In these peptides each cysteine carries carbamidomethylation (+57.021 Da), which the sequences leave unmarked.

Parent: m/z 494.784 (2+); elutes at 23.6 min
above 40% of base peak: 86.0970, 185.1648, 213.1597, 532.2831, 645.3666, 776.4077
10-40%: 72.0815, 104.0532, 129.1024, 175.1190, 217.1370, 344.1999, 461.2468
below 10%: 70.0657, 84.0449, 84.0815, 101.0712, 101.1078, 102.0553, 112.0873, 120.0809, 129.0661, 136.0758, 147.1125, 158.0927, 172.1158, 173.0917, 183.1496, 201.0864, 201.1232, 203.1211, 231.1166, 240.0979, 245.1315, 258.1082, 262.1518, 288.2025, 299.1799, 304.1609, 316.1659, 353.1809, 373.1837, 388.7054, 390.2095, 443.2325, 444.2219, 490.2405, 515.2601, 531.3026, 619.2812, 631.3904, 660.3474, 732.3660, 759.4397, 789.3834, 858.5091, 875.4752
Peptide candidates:
- LVMLAAQSR | 99%
Modified residues: none
Elemental formula: C42H77N13O12S
Theoretical neutral mass: 987.5535 Da
Species: Homo sapiens
Observed mass: 987.553 Da
Order not shown by the fragments: none
Matched peaks: immonium V at 72.0815, immonium Q-NH3 at 84.0449, immonium L/I at 86.0970, immonium Q at 101.0712, immonium M at 104.0532, immonium R-NH3 at 112.0873, y1-NH3 at 158.0927, y1 at 175.1190, a2 at 185.1648, int VM-CO at 203.1211, b2 at 213.1597, int ML-CO at 217.1370, int VM at 231.1166, int ML at 245.1315, y2 at 262.1518, int MLA at 316.1659, b3 at 344.1999, y3-NH3 at 373.1837, y7 2+ at 388.7054, y3 at 390.2095, y4-H2O at 443.2325, y4-NH3 at 444.2219, y4 at 461.2468, y5-NH3 at 515.2601, y5 at 532.2831, y6 at 645.3666, y7 at 776.4077, y8 at 875.4752

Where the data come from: The sample was prepared from Homo sapiens. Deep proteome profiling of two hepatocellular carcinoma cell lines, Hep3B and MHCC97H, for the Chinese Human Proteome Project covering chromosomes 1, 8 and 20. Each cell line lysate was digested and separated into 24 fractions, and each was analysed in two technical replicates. Sample details: run type: fraction series; strain: Hep3B; material: cells; health: hepatocellular carcinoma; method: Q Exactive, data-dependent LC-MS/MS; fraction: fraction 16. The fragmentation method was HCD.